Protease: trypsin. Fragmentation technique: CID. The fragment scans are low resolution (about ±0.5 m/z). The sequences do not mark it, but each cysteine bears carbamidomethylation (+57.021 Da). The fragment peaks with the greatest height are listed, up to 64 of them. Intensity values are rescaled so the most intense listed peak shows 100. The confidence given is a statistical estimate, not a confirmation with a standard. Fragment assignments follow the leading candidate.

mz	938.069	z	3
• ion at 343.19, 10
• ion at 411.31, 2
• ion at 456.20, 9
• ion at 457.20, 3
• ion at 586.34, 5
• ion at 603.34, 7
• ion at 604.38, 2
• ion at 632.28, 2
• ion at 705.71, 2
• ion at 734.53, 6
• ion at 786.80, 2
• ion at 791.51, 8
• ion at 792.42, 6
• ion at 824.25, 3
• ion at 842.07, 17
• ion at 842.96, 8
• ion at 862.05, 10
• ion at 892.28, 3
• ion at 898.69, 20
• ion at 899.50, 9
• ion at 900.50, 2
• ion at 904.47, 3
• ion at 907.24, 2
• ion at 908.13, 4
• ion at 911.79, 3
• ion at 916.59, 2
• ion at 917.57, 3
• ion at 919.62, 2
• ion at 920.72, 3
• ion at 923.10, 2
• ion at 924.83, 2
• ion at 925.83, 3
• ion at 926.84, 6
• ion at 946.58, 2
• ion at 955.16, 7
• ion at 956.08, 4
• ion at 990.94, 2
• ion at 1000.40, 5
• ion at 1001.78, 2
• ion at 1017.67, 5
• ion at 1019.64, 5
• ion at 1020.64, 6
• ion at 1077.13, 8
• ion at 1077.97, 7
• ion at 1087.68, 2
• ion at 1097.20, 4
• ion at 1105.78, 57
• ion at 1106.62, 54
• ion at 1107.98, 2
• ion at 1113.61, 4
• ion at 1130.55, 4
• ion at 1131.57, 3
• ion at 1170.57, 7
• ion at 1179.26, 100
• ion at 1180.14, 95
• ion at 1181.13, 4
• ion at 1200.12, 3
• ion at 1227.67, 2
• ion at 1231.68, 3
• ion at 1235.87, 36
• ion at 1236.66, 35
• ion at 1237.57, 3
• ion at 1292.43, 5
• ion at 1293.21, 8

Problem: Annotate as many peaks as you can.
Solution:
| m/z | ion |
|---|---|
| 734.53 | y12 2+ |
| 791.51 | y13 2+ |
| 842.07 | y14 2+ |
| 898.69 | y15 2+ |
| 955.16 | y16 2+ |
| 1019.64 | y17 2+ |
| 1077.13 | y18 2+ |
| 1105.78 | y19 2+ |
| 1179.26 | y20 2+ |
| 1235.87 | y21 2+ |
| 862.05 | y22 3+ |
| 343.19 | b3 |
| 456.20 | b4 |
| 603.34 | b5 |
| 904.47 | b8 |
| 1017.67 | b9 |
| 1130.55 | b10 |
| 1231.68 | b11 |
| 586.34 | b5-NH3 |
| 1113.61 | b10-NH3 |
| 457.20 | b4 iso1 |
| 604.38 | b5 iso1 |
| 1131.57 | b10 iso1 |

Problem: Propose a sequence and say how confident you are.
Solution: DNLLFGDEIITNGFHSCESDEEDR
Certainty: 0.99

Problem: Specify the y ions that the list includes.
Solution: y12, y13, y14, y15, y16, y17, y18, y19, y20, y21 and y22.

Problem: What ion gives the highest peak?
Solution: Peak at m/z 1179.26, assigned y20 2+: the last 20 residues (FGDEIITNGFHSCESDEEDR), charge 2+.